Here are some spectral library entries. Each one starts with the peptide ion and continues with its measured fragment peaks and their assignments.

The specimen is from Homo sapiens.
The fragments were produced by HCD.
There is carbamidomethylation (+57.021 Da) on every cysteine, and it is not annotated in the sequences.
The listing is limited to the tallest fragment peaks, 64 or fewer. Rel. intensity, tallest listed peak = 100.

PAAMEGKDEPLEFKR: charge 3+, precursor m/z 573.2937
129.103 52
141.103 61 a2
147.113 6
168.102 5
169.098 77 b2
175.091 11 int(AM-CO)
175.120 39 y1
186.124 12 int(GK)
201.124 4
203.085 5 int(AM)
204.134 5
229.064 4
240.135 50 b3
244.092 15
255.146 8
257.186 4
260.199 4
295.176 5
297.156 4
313.231 7
315.132 23
371.176 7 b4
395.235 52 y6++
400.686 6 b8++
431.197 4
431.251 65
450.283 31 y3
450.750 18 y7-H2O++
465.206 7 b9++
500.217 7 b5
511.002 4
513.732 5 b10++
516.757 6
565.275 5
567.283 4 precursor-H2O+++
579.328 28 y4
581.315 7 y9++
609.829 33 y10++
617.336 17
632.272 13
665.346 22 y11-H2O++
674.348 25 y11++
690.383 5
692.409 30 y5
716.407 25
739.872 26 y12++
761.313 12
775.267 5
775.392 100 y13++
789.462 90 y6
791.436 14
810.907 80 y14++
829.486 6
832.345 5
900.510 17
912.411 4
915.505 4
918.510 32 y7
929.394 14 b9
930.424 4
977.862 4
1033.533 44 y8
1035.530 6
1218.662 22 y10
Conf.: 99%

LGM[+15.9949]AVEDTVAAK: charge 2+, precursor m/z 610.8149
124.040 9
129.103 15 y1-H2O
130.087 7 y1-NH3
147.113 13 y1
171.113 13 b2
188.038 8
191.085 14 int(M[+15.9949]A-CO)
199.181 10
205.064 14 int(GM[+15.9949])
218.151 13 y2
219.080 12 int(M[+15.9949]A)
221.085 6
227.176 5
239.095 15
254.150 12 b3-CH4SO
255.019 5
276.102 22 int(GM[+15.9949]A)
284.010 9
285.010 12
289.188 31 y3
299.062 15
304.098 8
318.149 48 b3
346.126 4 int(EDT)
347.175 5
355.071 67
361.192 11 a4
375.170 8 int(GM[+15.9949]AV)
388.256 7 y4
389.186 24 b4
415.037 5
418.996 6
424.257 9 b5-CH4SO
427.182 5
443.233 6
455.965 7
459.205 5
460.261 14 a5
465.959 5
488.256 9 b5
489.306 19 y5
493.762 21 y10-CH4SO++
496.985 12
498.217 7
507.976 9
509.990 9
516.232 5
522.271 14
525.762 14 y10++
539.294 13
569.811 5
578.815 29 precursor-CH4SO++
582.337 94
597.289 6
604.332 25 y6
615.302 5
686.334 5
715.365 9 y7-H2O
733.374 100 y7
832.443 90 y8
903.479 95 y9
1043.539 10 y11-CH4SO
1050.506 6 y10
1107.535 20 y11
Conf.: 99%

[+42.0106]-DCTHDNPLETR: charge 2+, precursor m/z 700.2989
101.071 9
102.055 13 Imm-E
110.071 100 Imm-H
112.087 6 Imm-R-NH3
116.071 7
120.081 15
129.102 36
130.086 11
133.043 27 Imm-C(cam)
136.076 18
141.102 13
143.081 9
147.112 18
158.045 7 b1
158.092 13 y1-NH3
169.097 20
173.092 8
175.119 45 y1
185.092 8
213.087 7
226.155 6
230.077 7 int(DN)
239.114 7 int(TH)
240.134 14
244.165 25
253.092 18 int(HD)
276.166 72 y2
282.109 6
292.128 21
310.139 15
318.075 14 b2
323.170 10
328.114 17
338.133 26
345.212 7
355.160 8
381.177 19
405.211 10 y3
409.171 20
452.212 7
491.240 27 y8++
528.188 9 a4
538.173 7 b4-H2O
541.763 7 y9++
556.181 8 b4
598.316 6 y5-NH3
615.345 56 y5
616.339 22
621.780 9 y10++
644.329 12
671.206 22 b5
687.364 9
692.285 12
712.361 9 y6-NH3
715.357 7
729.387 58 y6
785.248 22 b6
799.365 8
817.411 7
844.414 61 y7
917.448 11
945.446 7
981.472 35 y8
1082.525 9 y9
Conf.: 99%

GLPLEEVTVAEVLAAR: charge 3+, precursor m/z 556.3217
120.081 37
130.065 5
131.473 3
136.075 8
143.118 70 a2
154.086 5
159.092 5
171.113 15 b2
173.092 8 int(AE-CO)
173.129 7 int(VT-CO)
175.119 30 y1
181.139 6
183.112 7 int(VT-H2O)
183.149 26 int(LP-CO)
186.166 3
201.087 34 int(AE)
201.123 18 int(VT)
211.144 20 int(LP)
217.081 6
243.772 4
245.077 25
246.156 19 y2
277.118 8
280.208 4
300.160 6
317.193 64 y3
326.172 6
340.186 23 int(PLE)
346.242 4
375.702 14
381.403 4
413.244 4
420.227 8
430.278 100 y4
443.139 6
469.228 42 int(PLEE)
529.346 66 y5
565.334 8
568.297 25 int(PLEEV)
625.322 4
640.371 6
651.334 52
658.387 67 y6
669.343 25 int(PLEEVT)
694.384 5
729.424 63 y7
734.246 14
750.403 9
768.415 7
828.494 23 y8
839.450 8 b8
929.543 22 y9
968.492 6
1157.652 6 y11
1286.703 5 y12
Conf.: 90%